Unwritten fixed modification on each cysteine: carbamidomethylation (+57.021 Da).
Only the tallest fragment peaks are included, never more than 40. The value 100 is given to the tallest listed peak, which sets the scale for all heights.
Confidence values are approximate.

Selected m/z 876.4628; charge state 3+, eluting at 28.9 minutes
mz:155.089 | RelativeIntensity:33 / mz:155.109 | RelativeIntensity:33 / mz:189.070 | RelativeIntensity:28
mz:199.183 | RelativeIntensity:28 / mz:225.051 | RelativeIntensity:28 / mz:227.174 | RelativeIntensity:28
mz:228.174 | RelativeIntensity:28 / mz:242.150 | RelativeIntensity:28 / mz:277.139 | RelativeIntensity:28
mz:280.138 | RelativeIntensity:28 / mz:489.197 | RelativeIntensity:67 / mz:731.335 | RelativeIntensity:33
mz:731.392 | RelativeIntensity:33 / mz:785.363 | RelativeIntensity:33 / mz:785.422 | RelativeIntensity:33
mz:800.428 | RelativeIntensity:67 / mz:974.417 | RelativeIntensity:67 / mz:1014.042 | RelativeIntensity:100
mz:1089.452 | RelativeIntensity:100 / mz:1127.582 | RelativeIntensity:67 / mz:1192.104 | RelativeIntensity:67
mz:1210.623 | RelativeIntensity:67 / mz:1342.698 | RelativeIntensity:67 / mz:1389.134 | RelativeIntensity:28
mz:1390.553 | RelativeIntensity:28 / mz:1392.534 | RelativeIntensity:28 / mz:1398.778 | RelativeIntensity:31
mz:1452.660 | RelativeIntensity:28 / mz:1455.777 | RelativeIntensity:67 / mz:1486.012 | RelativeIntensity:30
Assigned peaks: 489.197 is b4 | 785.422 is y14^2 | 1192.104 is y21^2 | 1342.698 is y12 | 1398.778 is b12 | 1455.777 is y13
Proposed sequence: MIEDITNLKNLLQQSSTAHETLK
Est. probability: 90%
Modified residues: none
Calculated mass: 2626.3636 Da
Bonds covered: 6 of 22

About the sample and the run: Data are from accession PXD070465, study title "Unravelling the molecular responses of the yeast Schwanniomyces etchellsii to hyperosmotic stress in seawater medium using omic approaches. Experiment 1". Recorded for this sample: organism: Schwanniomyces etchellsii; strain: CECT 11406; material: yeast cells. The peptides result from digestion with trypsin. Acquired on TripleTOF 6600+.